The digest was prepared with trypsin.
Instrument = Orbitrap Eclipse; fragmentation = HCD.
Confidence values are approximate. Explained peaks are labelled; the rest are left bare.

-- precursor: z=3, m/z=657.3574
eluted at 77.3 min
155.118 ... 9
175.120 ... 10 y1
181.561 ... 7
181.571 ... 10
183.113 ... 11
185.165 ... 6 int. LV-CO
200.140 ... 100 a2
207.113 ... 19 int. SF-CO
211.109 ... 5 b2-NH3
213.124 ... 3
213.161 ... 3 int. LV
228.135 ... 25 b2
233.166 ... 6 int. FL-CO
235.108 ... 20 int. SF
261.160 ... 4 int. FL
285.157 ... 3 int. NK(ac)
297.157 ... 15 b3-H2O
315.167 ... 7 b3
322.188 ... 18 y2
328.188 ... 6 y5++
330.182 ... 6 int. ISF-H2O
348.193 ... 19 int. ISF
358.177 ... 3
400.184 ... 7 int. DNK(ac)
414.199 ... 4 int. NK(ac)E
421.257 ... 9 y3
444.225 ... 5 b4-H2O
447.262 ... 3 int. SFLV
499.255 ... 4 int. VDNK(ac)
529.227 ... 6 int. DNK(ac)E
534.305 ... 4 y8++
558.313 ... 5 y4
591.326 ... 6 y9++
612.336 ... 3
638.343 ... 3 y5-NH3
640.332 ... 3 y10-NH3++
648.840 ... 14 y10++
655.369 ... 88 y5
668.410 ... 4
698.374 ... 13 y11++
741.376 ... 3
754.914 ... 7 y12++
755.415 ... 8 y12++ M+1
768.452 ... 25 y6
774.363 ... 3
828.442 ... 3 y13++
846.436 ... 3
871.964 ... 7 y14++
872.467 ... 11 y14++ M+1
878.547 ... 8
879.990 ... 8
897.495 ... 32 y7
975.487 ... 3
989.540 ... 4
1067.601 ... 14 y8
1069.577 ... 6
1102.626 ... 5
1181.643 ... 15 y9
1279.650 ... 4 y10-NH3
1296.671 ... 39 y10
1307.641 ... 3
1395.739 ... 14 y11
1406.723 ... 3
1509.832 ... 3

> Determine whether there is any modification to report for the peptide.
Yes. Present: acetylation on K9.

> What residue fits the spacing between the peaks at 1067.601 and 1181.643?
For a gap of 114.042, the match is asparagine (N), with residue mass 114.043.

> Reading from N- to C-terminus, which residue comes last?
Arginine (R).

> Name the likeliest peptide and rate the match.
{"NISFLVDNK(ac)ELPHVFR": "almost certain"}